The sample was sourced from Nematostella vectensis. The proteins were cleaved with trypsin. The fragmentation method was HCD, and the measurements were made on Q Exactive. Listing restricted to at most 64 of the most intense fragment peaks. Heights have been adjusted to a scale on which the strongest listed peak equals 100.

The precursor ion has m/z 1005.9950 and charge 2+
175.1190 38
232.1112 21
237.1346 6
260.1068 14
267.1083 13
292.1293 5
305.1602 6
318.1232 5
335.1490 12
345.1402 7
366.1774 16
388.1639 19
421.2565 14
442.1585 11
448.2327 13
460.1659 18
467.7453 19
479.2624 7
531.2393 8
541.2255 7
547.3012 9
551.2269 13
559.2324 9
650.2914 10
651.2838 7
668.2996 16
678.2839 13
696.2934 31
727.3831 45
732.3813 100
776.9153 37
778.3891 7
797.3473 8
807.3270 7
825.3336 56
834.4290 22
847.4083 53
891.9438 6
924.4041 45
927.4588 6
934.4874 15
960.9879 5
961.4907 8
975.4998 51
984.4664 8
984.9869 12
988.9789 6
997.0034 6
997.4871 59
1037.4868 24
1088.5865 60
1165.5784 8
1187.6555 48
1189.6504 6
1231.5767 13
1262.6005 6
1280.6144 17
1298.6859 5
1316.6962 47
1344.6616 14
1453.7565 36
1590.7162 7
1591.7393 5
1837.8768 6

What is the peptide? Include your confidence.
C[+57.0215]VQYVLAQDRNNEVFR - 0.99

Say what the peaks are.
175.12: y1
232.11: a2
260.11: b2
305.16: y2-NH3
388.16: b3
421.26: y3
551.23: b4
650.29: b5
778.39: y6
834.43: b7
934.49: y7
997.00: precursor-H2O++
997.49: precursor-NH3++
1231.58: y10-NH3
1344.66: y11-NH3
1590.72: b13

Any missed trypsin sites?
Yes, 1: after R10.

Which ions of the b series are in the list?
b2, b3, b4, b5, b7 and b13.

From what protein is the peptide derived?
Vitellogenin (NEMVEDRAFT_v1g205229, A7S177), residues 1344 to 1359.